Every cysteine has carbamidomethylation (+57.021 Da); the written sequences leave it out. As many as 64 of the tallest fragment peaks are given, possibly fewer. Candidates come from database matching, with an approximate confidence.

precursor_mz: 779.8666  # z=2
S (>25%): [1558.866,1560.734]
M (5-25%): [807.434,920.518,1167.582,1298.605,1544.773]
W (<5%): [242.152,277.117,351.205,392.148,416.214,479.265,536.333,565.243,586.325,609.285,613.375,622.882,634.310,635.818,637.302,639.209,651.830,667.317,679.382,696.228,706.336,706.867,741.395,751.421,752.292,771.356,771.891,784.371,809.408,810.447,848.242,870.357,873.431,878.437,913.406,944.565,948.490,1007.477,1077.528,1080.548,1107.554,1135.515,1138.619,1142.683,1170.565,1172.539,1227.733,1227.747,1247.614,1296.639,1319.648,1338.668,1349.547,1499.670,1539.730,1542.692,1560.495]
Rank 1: DFESCLGAK(+72.02)QGFK
Match probability: 75%
Measured neutral mass: 1557.719 Da
Fragment annotation:
- y3, 351.205
- b3, 392.148
- y4, 479.265
- b5, 639.209
- y5, 679.382
- b6, 752.292
- prec-17^2+, 771.356
- y7, 807.434
- y8, 920.518
- y9, 1080.548
- y10, 1167.582
- y11, 1296.639

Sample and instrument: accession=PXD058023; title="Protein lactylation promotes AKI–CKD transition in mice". Sample source (organism): Mus musculus. Sample details: material: kidney. The protein sample was treated with trypsin for digestion. The spectra were recorded on timsTOF Pro. Fragments with a clear isotope pattern were recalculated as singly charged ions.